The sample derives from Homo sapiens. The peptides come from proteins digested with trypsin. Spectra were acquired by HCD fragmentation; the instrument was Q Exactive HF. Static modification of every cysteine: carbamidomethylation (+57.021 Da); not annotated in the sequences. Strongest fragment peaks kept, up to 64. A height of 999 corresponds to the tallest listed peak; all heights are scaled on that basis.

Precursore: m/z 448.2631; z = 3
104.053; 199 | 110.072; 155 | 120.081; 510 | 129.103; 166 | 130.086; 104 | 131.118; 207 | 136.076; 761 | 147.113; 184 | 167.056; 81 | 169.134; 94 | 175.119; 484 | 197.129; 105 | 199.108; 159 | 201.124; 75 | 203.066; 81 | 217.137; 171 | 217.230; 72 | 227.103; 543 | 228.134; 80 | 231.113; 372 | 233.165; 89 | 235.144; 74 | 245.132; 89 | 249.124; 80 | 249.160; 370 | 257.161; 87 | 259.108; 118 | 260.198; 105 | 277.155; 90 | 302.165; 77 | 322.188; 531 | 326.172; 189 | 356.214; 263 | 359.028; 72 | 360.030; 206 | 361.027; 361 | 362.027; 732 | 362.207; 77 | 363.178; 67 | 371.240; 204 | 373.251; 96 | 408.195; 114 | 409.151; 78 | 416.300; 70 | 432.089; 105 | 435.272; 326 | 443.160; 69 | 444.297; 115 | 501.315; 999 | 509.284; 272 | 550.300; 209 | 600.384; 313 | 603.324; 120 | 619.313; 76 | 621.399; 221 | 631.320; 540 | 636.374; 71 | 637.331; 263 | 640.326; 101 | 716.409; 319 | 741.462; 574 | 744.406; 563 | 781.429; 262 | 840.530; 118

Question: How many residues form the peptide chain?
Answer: 11 amino acid residues.

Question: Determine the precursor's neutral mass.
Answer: 1341.767 Da, i.e. (m/z − 1.00728) × 3.

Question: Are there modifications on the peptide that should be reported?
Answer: No, none to report.

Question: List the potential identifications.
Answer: LYPEVPEVLKR - 99%

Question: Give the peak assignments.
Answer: 136.076 imm Y, 741.462 y_6, 175.119 y_1, 249.160 a_2, 356.214 y_9³⁺, 840.530 y_7, 277.155 b_2, 416.300 y_3